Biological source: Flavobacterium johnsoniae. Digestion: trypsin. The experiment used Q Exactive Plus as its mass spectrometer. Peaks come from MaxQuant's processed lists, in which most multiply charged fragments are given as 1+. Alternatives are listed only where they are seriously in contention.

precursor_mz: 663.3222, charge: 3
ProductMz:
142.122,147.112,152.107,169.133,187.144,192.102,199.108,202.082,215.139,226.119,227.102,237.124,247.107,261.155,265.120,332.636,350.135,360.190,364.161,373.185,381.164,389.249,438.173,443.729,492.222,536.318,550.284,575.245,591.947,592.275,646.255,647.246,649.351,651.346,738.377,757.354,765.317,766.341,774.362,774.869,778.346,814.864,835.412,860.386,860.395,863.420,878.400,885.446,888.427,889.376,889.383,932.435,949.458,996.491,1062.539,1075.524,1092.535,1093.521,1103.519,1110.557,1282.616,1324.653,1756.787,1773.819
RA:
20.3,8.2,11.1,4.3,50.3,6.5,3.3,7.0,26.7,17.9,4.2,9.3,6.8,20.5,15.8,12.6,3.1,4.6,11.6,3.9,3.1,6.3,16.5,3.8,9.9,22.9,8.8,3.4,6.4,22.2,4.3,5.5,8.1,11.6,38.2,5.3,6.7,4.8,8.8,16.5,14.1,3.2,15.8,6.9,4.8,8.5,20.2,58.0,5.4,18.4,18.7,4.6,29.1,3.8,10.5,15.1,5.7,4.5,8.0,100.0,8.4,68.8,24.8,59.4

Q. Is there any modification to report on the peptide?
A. No, there is none to report.

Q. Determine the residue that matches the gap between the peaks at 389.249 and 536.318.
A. The two peaks differ by 147.069; this matches phenylalanine (F), residue mass 147.068.

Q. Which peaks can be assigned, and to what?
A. y1 (147.112) | y2 (261.155) | y3 (389.249) | y4 (536.318) | y5 (651.346) | y6 (738.377) | y7 (885.446) | y9 (1110.557) | y11 (1282.616) | y13(2+) (774.362) | y15 (1773.819) | y15(3+) (591.947) | b2 (215.139) | b8 (878.400) | b10 (1103.519) | y9-NH3 (1093.521) | y15-NH3 (1756.787) | b7-H2O(2+) (373.185) | b8-H2O (860.386) | a2 (187.144) | a10 (1075.524) | int. TP (199.108) | int. PQ (226.119) | int. PE (227.102) | int. FSD (350.135) | int. PEH (364.161) | int. HQGD (438.173) | int. PEHQ (492.222) | int. PQFSD (575.245) | y13(2+) M+1 (774.869)

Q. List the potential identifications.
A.
- LTPEHQGDPQFSDFKNK (99%)